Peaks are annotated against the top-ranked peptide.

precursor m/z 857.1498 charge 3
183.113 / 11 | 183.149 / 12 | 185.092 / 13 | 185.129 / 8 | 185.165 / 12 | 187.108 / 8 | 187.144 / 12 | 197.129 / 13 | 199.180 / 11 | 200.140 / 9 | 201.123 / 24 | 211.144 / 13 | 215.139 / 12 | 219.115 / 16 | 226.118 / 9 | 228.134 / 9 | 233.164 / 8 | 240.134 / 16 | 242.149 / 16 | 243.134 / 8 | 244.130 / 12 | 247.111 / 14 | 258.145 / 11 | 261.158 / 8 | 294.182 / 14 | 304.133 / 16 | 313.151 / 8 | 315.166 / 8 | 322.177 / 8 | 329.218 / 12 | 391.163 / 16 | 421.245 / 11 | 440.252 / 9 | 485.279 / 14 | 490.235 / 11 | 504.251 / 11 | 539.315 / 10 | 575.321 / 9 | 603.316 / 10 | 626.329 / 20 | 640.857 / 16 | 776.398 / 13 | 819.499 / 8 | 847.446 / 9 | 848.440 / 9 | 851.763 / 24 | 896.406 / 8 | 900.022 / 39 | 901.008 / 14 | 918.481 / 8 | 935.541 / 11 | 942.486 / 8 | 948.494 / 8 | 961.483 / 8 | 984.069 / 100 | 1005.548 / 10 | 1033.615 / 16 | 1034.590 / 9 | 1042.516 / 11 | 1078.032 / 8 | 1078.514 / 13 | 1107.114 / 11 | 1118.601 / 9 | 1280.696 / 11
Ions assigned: b2-H2O (183.113); b2 (201.123); int. SGV-H2O (226.118); b3-H2O (240.134); int. SGV (244.130); b3 (258.145); y2 (294.182); int. GVM(+15.99) (304.133); int. SGVM(+15.99) (391.163); b5-CH4SO (440.252); b5 (504.251); b6-CH4SO (539.315); a6 (575.321); b6 (603.316); y16^2+ (900.022); y17^2+ (935.541); y18^2+ (984.069); y19^2+ (1033.615); y20^2+ (1107.114)
Suggested sequence: LSGVM(+15.99)VPAPIQDLEALRALTALFK [high]
PTMs: oxidation on M5; Theoretical neutral mass: 2568.4349 Da; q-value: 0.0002; Observed mass: 2568.428 Da

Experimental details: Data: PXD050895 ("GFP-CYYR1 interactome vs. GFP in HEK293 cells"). Sample organism: Homo sapiens. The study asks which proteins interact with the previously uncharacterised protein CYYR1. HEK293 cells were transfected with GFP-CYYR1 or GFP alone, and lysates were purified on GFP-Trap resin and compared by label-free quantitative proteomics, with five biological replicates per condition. Experimental condition: strain: HEK293; material: cell lysate; extract: GFP-Trap affinity pull-down. The sample was digested using trypsin. Fragmentation: HCD; instrument: Q Exactive HF-X.